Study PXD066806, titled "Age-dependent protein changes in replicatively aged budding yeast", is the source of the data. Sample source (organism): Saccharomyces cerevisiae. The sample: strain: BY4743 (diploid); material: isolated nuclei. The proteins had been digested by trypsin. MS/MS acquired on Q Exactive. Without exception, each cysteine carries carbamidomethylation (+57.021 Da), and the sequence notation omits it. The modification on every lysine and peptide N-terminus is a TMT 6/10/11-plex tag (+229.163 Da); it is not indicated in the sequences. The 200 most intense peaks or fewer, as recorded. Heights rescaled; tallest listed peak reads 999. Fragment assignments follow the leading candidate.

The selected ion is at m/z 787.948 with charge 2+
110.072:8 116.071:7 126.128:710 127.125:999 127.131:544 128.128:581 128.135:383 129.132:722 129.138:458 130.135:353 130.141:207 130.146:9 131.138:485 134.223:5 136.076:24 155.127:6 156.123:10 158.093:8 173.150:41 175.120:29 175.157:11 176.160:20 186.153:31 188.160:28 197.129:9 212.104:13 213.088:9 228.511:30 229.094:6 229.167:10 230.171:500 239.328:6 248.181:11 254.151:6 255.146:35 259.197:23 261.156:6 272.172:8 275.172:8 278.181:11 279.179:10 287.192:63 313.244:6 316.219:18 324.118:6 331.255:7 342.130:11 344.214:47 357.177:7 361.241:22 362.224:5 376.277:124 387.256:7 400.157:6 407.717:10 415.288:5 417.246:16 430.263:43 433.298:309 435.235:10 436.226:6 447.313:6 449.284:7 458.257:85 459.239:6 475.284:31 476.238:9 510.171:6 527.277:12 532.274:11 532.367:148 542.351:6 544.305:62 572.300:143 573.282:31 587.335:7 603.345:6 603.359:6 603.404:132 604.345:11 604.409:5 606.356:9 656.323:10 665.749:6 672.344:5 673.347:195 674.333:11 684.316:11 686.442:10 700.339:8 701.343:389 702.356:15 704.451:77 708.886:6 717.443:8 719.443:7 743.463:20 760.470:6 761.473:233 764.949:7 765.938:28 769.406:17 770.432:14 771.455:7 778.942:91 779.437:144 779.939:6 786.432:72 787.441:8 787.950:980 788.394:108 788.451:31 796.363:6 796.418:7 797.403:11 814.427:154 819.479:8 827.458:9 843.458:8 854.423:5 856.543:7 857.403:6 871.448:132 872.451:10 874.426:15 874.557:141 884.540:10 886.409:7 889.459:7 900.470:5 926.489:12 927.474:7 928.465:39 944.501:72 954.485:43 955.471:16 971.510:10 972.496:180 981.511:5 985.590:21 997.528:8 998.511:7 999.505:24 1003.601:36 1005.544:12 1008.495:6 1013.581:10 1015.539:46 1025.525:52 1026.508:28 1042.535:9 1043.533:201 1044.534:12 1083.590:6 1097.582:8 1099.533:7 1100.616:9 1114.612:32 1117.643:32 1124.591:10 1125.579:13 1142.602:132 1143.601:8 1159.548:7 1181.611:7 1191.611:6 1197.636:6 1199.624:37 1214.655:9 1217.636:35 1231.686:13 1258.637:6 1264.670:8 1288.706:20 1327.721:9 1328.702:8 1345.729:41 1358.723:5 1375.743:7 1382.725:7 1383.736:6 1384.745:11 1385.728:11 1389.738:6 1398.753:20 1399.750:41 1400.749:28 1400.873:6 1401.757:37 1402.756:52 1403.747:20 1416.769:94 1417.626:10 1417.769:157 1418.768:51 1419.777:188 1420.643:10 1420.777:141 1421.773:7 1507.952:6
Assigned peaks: 376.277 is y1 | 433.298 is y2 | 532.367 is y3 | 603.404 is y4 | 704.451 is y5 | 761.473 is y6 | 874.557 is y7 | 1003.601 is y8 | 1117.643 is y9 | 1231.686 is y10 | 1288.706 is y11 | 287.192 is b1 | 344.214 is b2 | 458.257 is b3 | 572.300 is b4 | 701.343 is b5 | 814.427 is b6 | 871.448 is b7 | 972.496 is b8 | 1043.533 is b9 | 1142.602 is b10 | 1199.624 is b11 | 415.288 is y2-H2O | 686.442 is y5-H2O | 743.463 is y6-H2O | 856.543 is y7-H2O | 985.590 is y8-H2O | 1100.616 is y9-NH3 | 1214.655 is y10-NH3 | 684.316 is b5-NH3 | 796.418 is b6-H2O | 797.403 is b6-NH3 | 854.423 is b7-NH3 | 954.485 is b8-H2O | 955.471 is b8-NH3 | 1025.525 is b9-H2O | 1026.508 is b9-NH3 | 1124.591 is b10-H2O | 1125.579 is b10-NH3 | 1181.611 is b11-H2O | 259.197 is a1 | 316.219 is a2 | 430.263 is a3 | 544.305 is a4 | 673.347 is a5 | 786.432 is a6 | 843.458 is a7 | 944.501 is a8 | 1015.539 is a9 | 1114.612 is a10 | 778.942 is p-H2O 2+ | 779.437 is p-NH3 2+ | 787.950 is p 2+ | 229.094 is NN internal | 357.177 is NEL internal | 230.171 is intact tag | 126.128 is tag reporter | 127.125 is tag reporter | 127.131 is tag reporter | 128.128 is tag reporter | 128.135 is tag reporter | 129.132 is tag reporter | 129.138 is tag reporter | 130.135 is tag reporter | 130.141 is tag reporter | 130.146 is tag reporter | 131.138 is tag reporter | 604.409 is y4 M+1 | 779.939 is p-NH3 2+ M+1 | 787.441 is a6 M+1 | 788.451 is p 2+ M+1 | 872.451 is b7 M+1 | 1044.534 is b9 M+1 | 1143.601 is b10 M+1
Putative IDs:
- GGNNELGTAVGK (0.99)
PTMs: only the fixed ones | Share of listed intensity explained: 83% | Backbone bonds with an ion: 11 of 11 | Protein's organism: Saccharomyces cerevisiae | Measured neutral mass: 1573.881 Da | Residues whose order the peaks leave open: none